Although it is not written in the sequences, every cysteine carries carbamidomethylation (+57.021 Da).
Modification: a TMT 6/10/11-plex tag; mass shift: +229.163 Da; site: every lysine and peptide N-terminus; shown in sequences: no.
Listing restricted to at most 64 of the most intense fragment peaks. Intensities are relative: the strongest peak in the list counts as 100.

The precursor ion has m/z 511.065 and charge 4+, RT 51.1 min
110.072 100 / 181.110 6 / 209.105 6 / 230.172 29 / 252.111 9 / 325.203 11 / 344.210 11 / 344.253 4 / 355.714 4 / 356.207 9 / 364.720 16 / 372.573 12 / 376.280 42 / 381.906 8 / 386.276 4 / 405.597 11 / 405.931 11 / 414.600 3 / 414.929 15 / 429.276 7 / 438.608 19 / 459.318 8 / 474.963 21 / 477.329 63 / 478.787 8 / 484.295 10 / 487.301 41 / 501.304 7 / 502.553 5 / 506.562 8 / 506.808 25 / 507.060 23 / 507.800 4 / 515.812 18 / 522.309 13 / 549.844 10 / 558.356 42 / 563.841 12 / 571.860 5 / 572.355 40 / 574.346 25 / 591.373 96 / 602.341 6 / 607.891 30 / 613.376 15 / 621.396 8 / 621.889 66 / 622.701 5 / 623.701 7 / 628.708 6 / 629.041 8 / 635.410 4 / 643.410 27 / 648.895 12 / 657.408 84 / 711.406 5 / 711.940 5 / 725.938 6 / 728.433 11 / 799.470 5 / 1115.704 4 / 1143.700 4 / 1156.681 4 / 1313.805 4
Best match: RDKDGIVAHNTK 99%
PTMs: only the fixed ones; Intensity explained: 79%; Backbone bonds with an ion: 10 of 11; Organism: Desulfitobacterium hafniense
Peak identities: 376.280 is y1 +K, 477.329 is y2 +T, 591.373 is y3 +N, 728.433 is y4 +H, 364.720 is y4^2, 799.470 is y5 +A, 386.276 is b1 +R, 501.304 is b2 +D, 487.301 is b4^2 +KD, 325.203 is b4^3, 515.812 is b5^2 +G, 344.210 is b5^3, 1143.700 is b6 +I, 572.355 is b6^2, 381.906 is b6^3, 621.889 is b7^2 +V, 414.929 is b7^3, 1313.805 is b8 +A, 657.408 is b8^2, 438.608 is b8^3, 725.938 is b9^2 +H, 484.295 is b9^3, 522.309 is b10^3 +N, 459.318 is y2-H2O, 574.346 is y3-NH3, 711.406 is y4-NH3, 355.714 is y4-H2O^2, 356.207 is y4-NH3^2, 478.787 is b4-NH3^2, 563.841 is b6-NH3^2, 613.376 is b7-NH3^2, 648.895 is b8-NH3^2, 1115.704 is a6, 506.562 is parent-H2O^4, 506.808 is parent-NH3^4, 181.110 is int. AH-CO, 209.105 is int. AH, 252.111 is int. HN, 110.072 is Imm-H, 230.172 is cleaved tag, 507.060 is parent-NH3^4 13C

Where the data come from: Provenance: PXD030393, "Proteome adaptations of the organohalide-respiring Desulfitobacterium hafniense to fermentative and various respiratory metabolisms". Organism: Desulfitobacterium hafniense DCB-2. Sample conditions: strain: DCB-2; material: cells; extract: OFF-Gel peptide fraction; fraction: 11. Proteins were subjected to digestion with trypsin. Acquired on Orbitrap Fusion Lumos with HCD.